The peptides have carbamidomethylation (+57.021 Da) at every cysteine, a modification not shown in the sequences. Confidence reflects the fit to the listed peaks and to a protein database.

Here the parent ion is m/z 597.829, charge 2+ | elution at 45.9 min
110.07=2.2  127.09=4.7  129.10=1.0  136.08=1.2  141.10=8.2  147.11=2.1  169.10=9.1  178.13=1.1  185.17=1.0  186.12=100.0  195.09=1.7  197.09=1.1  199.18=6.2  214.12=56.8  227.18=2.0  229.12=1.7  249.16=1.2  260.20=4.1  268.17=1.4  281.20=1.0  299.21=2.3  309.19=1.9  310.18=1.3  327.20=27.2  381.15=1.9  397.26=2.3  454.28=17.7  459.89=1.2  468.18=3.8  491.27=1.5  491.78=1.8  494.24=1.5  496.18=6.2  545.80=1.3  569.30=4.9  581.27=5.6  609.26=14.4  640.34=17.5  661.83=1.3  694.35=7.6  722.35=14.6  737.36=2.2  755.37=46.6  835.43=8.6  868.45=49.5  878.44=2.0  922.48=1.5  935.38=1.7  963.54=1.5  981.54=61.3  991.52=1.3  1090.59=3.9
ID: NVLLDADGHIK
Confidence: 99%
Alternatives: none in contention
Modifications: none; Formula: C52H87N15O17; Theoretical neutral mass: 1193.6404 Da; Explained intensity: 80%; Order not fixed by the main ion series: N1-V2
Fragment ions: 110.07 imm(H); 129.10 y1-H2O; 147.11 y1; 186.12 a2; 195.09 int(GH); 197.09 b2-NH3; 199.18 int(LL-CO); 214.12 b2; 227.18 int(LL); 229.12 int(LD); 260.20 y2; 299.21 a3; 309.19 b3-H2O; 310.18 b3-NH3; 327.20 b3; 381.15 int(ADGH); 397.26 y3; 454.28 y4; 491.27 y9++; 491.78 y9++ iso1; 569.30 y5; 640.34 y6; 737.36 y7-H2O; 755.37 y7; 868.45 y8; 981.54 y9

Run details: The material is from Homo sapiens. Fragmentation = HCD.